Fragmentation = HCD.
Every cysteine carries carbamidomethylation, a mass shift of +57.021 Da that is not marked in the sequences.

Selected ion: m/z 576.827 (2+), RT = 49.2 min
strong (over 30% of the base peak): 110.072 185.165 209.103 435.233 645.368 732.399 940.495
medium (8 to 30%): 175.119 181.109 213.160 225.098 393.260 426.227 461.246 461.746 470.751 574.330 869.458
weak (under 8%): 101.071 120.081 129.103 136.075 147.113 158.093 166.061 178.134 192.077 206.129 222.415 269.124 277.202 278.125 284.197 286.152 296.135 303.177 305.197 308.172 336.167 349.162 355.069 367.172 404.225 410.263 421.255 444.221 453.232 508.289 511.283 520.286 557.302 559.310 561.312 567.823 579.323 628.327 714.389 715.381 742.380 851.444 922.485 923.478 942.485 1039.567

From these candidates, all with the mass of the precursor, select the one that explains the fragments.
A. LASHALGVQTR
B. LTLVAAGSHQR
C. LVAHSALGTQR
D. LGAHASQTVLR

C, that is, LVAHSALGTQR.

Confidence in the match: 0.99
Labelled peaks:
ion	m/z
y1+	175.119
y2+	303.177
y3+	404.225
y4+	461.246
y5+	574.330
y6+	645.368
y7+	732.399
y8+	869.458
y8++	435.233
y9+	940.495
y9++	470.751
y10+	1039.567
y10++	520.286
b2+	213.160
b3+	284.197
b4+	421.255
b5+	508.289
b6+	579.323
y1-NH3+	158.093
y2-NH3+	286.152
y4-NH3+	444.221
y5-NH3+	557.302
y7-H2O+	714.389
y8-H2O+	851.444
y8-H2O++	426.227
y9-H2O+	922.485
y9-H2O++	461.746
y10-H2O++	511.283
b6-H2O+	561.312
a2+	185.165
a4+	393.260
prec-H2O++	567.823
internal AH-CO	181.109
internal AH	209.103
internal HS	225.098
internal AHS-H2O	278.125
internal AHS	296.135
internal VAH	308.172
internal AHSA	367.172
Q immonium	101.071
H immonium	110.072